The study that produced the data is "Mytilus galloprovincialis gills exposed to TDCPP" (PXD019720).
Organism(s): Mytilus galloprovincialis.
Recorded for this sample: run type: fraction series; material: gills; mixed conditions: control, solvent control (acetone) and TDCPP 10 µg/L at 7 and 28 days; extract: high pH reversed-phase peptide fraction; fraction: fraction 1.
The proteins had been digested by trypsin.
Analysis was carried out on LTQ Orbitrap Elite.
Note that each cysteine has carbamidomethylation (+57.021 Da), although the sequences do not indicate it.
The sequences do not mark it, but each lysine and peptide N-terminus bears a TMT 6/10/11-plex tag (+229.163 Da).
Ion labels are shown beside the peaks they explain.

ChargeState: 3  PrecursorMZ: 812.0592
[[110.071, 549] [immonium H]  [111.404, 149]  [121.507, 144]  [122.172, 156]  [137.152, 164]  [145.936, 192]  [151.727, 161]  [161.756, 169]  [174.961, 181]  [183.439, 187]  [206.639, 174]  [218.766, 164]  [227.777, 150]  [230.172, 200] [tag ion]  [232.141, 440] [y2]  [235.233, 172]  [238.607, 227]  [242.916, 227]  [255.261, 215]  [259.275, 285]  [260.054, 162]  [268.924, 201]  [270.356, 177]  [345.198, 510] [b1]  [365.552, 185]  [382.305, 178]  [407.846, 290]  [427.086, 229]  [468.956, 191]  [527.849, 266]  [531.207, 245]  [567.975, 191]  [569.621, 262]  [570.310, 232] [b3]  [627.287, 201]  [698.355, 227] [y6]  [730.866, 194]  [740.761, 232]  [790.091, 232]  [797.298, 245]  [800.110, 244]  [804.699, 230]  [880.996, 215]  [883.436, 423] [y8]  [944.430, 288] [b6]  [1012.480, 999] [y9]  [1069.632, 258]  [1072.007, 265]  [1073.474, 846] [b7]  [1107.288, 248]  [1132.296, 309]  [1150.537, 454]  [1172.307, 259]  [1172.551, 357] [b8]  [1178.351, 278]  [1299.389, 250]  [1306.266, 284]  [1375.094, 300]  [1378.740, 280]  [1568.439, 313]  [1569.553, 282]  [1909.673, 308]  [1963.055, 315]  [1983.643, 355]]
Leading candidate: DPQCVDEVLHEGQHTIDGR
How sure: 0.99
Competing matches: nothing close
Modifications: only the fixed ones
Theoretical neutral mass: 2433.1546 Da
Error: +0.5 ppm
Matched intensity: 29%
Bonds covered: 9 of 18
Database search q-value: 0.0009
Protein: RNA-binding protein Musashi (MGAL_10B036119, A0A8B6D2Y9)
Observed mass: 2433.156 Da
Stretches of unproven order: P2-Q3, C4-D6, L9-H10, G12-Q13, H14-D17, G18-R19